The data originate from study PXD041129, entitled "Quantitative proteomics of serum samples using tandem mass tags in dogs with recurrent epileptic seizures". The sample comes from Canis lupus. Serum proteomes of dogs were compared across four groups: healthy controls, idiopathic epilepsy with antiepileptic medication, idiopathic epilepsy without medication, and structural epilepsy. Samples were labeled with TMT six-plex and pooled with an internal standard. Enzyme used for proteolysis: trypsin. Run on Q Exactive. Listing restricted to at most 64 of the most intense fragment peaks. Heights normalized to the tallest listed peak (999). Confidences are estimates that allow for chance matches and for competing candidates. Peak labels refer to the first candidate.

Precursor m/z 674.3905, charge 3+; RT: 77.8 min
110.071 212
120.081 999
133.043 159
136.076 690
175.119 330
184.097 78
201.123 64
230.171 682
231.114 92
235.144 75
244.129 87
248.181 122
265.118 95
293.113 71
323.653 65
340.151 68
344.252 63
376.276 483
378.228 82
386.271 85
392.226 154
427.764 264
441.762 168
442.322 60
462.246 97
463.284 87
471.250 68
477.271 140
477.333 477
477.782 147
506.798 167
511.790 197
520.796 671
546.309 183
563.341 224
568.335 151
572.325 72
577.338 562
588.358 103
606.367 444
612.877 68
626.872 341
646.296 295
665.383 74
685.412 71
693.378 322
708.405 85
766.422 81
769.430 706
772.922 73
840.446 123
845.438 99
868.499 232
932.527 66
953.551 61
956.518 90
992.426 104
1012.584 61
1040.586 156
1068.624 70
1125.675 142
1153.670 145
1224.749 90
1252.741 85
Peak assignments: y1 +K[+229.1629] at 376.276, y3 +ET at 606.367, y4 +Y at 769.430, y5 +V at 868.499, y7 +SL at 1068.624, b1 +[+229.1629]-R at 386.271, b4++ +PWN at 392.226, b5++ +V at 441.762, b6 +A at 953.551, b7 +S at 1040.586, b7++ at 520.796, b8 +L at 1153.670, b8++ at 577.338, b9 +V at 1252.741, b9++ at 626.872, b10++ +Y at 708.405, b11++ +E at 772.922, y3-H2O at 588.358, b4-NH3 at 766.422, b7-H2O++ at 511.790, b8-H2O++ at 568.335, a7 at 1012.584, a8 at 1125.675, a9 at 1224.749, int(SL) at 201.123, int(YE-CO) at 265.118, int(YE) at 293.113, imm. Y at 136.076, cleaved tag at 230.171
Top candidate: [+229.1629]-RPWNVASLVYETK[+229.1629]
Probability correct: 99%
Monoisotopic mass: 2020.1511 Da; Precursor mass error: -0.7 ppm; Explained intensity: 55%; Observed mass: 2020.150 Da; Order taken from the database: P2-N4